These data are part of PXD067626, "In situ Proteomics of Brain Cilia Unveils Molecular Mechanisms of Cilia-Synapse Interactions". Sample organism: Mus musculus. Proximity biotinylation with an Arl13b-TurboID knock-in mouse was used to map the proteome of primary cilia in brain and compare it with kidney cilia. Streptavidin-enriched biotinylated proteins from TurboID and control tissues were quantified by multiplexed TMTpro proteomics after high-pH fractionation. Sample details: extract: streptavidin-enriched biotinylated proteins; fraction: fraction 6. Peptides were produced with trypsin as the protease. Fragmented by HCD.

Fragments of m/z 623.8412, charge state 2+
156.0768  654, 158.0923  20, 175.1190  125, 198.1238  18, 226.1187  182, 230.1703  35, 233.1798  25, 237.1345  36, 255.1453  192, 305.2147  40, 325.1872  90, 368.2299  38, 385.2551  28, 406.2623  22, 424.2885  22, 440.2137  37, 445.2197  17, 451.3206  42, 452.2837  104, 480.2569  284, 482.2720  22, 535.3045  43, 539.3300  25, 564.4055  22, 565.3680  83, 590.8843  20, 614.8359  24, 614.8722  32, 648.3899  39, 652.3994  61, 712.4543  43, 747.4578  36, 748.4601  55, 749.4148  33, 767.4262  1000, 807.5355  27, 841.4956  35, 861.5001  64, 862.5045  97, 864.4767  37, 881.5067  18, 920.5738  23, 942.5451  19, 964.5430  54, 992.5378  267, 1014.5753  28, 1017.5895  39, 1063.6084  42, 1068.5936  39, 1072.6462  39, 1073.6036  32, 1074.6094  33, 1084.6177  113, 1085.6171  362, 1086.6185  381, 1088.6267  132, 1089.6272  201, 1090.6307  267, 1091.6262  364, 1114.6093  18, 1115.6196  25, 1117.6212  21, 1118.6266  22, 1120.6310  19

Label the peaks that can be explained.
156.0768	y1
255.1453	y2
480.2569	y4
452.2837	b1
565.3680	b2
652.3994	b3
767.4262	b4
864.4767	b5
992.5378	b6
237.1345	y2-H2O
749.4148	b4-H2O
1073.6036	b7-H2O
424.2885	a1
964.5430	a6
614.8359	precursor-H2O^2
198.1238	int(PQ-CO)
226.1187	int(PQ)
325.1872	int(PQV)
440.2137	int(DPQV)
305.2147	cleaved tag
1074.6094	b7-H2O M+1

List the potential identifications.
[+304.2071]-FLSDPQVH
Certainty: 99%

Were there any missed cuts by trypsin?
There are none.

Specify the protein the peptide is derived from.
Cytoplasmic dynein 1 heavy chain 1 (Dync1h1, Q9JHU4), residues 66 to 73; the same sequence is also encoded elsewhere (other genes: 1).

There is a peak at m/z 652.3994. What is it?
m/z 652.3994 is identified as b3, representing the first 3 residues (FLS), charge 1+.